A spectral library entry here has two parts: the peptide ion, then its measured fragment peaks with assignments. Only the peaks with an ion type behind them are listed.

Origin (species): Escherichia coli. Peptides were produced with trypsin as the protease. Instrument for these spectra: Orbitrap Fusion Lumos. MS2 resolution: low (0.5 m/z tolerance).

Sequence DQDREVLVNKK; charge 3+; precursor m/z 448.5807
```
129.1   100 [y_1-H2O]
147.1   16 [y_1]
216.1   7 [a_2]
226.1   36 [b_2-H2O]
275.2   19 [y_2]
301.2   10 [y_5++]
341.1   10 [b_3-H2O]
359.2   17 [b_3]
371.1   8 [y_3-H2O]
389.2   36 [y_3]
390.1   9 [y_3 iso1]
488.3   32 [y_4]
489.3   11 [y_4 iso1]
515.2   12 [b_4]
601.4   14 [y_5]
644.2   37 [b_5]
645.2   9 [b_5 iso1]
743.2   21 [b_6]
```
Estimated confidence: very strong, 99%

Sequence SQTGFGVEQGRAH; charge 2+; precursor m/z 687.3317
```
138.1   18 [y_1-H2O]
156.1   27 [y_1]
199.1   15 [b_2-NH3]
216.1   63 [b_2]
227.2   16 [y_2]
289.2   17 [a_3]
299.1   14 [b_3-H2O]
300.1   16 [b_3-NH3]
317.0   12 [b_3]
356.1   19 [b_4-H2O]
366.2   13 [y_3-NH3]
383.1   14 [y_3]
440.2   32 [y_4]
560.3   15 [b_6-H2O]
568.3   54 [y_5]
659.4   41 [b_7-H2O]
697.3   43 [y_6]
796.3   14 [y_7]
853.4   100 [y_8]
1000.4   20 [y_9]
1057.5   58 [y_10]
1058.4   19 [y_10 iso1]
1158.6   54 [y_11]
1159.6   40 [y_11 iso1]
```
Estimated confidence: very strong, 99%

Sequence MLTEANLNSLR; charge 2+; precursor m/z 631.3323
```
157.0   11 [y_1-H2O]
175.1   47 [y_1]
217.1   100 [a_2]
245.2   23 [b_2]
288.3   15 [y_2]
318.1   14 [a_3]
328.1   13 [b_3-H2O]
346.2   11 [b_3]
357.2   9 [y_3-H2O]
375.2   18 [y_3]
472.2   10 [y_4-NH3]
489.3   20 [y_4]
602.4   21 [y_5]
603.2   11 [y_5 iso1]
716.3   28 [y_6]
787.4   45 [y_7]
788.5   16 [y_7 iso1]
916.4   19 [y_8]
917.5   10 [y_8 iso1]
1017.5   64 [y_9]
1018.4   28 [y_9 iso1]
```
Estimated confidence: very strong, 99%

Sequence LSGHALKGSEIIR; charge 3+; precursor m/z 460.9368
```
157.1   32 [y_1-H2O]
173.1   36 [a_2]
175.1   100 [y_1]
201.1   17 [b_2]
240.1   19 [b_3-H2O]
258.1   20 [b_3]
288.2   32 [y_2]
401.3   54 [y_3]
466.3   31 [b_5]
530.2   17 [y_4]
617.2   33 [y_5]
674.3   93 [y_6]
675.3   31 [y_6 iso1]
802.4   55 [y_7]
803.4   24 [y_7 iso1]
915.5   41 [y_8]
916.4   22 [y_8 iso1]
986.5   39 [y_9]
```
Estimated confidence: very strong, 99%

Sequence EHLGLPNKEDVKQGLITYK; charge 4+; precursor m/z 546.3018
```
239.2   18 [a_2]
249.2   100 [b_2-H2O]
267.1   76 [b_2]
310.2   42 [y_2]
362.1   20 [b_3-H2O]
380.1   29 [b_3]
411.2   71 [y_3]
419.1   55 [b_4-H2O]
420.2   17 [b_4-H2O iso1]
437.2   51 [b_4]
524.2   29 [y_4]
532.3   22 [b_5-H2O]
550.2   33 [b_5]
551.2   11 [b_5 iso1]
567.3   10 [b_10++]
694.3   31 [y_6]
695.3   14 [y_6 iso1]
804.4   9 [y_7-H2O]
822.4   23 [y_7]
823.3   12 [y_7 iso1]
```
Estimated confidence: very strong, 99%

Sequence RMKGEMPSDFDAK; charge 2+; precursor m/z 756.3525
```
129.1   99 [a_1]
147.2   85 [y_1]
201.1   19 [y_2-NH3]
218.1   100 [y_2]
260.1   15 [a_2]
288.1   9 [b_2]
316.1   11 [y_3-NH3]
333.1   18 [y_3]
390.2   10 [y_7++]
398.1   12 [b_3-H2O]
416.2   11 [b_3]
473.3   14 [b_4]
480.2   21 [y_4]
585.2   19 [b_5-NH3]
595.3   16 [y_5]
602.2   69 [b_5]
733.3   37 [b_6]
734.2   15 [b_6 iso1]
779.3   27 [y_7]
899.4   10 [b_8-H2O]
1032.4   81 [b_9]
1033.4   43 [b_9 iso1]
1277.5   29 [b_11-NH3]
1294.5   69 [b_11]
1295.5   23 [b_11 iso1]
```
Estimated confidence: very strong, 99%